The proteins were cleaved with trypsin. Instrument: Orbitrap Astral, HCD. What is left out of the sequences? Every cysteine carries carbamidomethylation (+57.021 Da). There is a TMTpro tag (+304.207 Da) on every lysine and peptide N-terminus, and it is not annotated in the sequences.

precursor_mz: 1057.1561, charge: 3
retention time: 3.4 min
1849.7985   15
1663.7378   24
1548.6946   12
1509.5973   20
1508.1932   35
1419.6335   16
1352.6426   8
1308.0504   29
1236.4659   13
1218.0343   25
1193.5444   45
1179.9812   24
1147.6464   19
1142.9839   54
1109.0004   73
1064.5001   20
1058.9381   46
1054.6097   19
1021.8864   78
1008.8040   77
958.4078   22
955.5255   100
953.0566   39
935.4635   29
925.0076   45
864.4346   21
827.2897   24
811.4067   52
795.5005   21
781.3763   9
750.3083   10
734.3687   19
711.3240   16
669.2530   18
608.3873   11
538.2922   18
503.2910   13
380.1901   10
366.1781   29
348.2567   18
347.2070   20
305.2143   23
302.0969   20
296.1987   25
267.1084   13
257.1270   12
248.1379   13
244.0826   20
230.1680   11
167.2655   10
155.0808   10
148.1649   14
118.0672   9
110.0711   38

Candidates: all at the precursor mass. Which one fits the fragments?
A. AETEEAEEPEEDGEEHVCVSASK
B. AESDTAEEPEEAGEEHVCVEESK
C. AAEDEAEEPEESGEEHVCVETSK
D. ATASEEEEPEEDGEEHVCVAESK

A fits best.

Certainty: 99%
What each peak is: y5 = 795.5005; y6 = 955.5255; y7 = 1054.6097; y12(2+) = 811.4067; y19(2+) = 1218.0343; b5 = 864.4346; b6 = 935.4635; b7 = 1064.5001; b8 = 1193.5444; b10 = 1419.6335; b11 = 1548.6946; b12 = 1663.7378; b14 = 1849.7985; y3-H2O(2+) = 296.1987; y17-H2O(2+) = 1109.0004; a1 = 348.2567; int EHV = 366.1781; immonium H = 110.0711; whole tag = 305.2143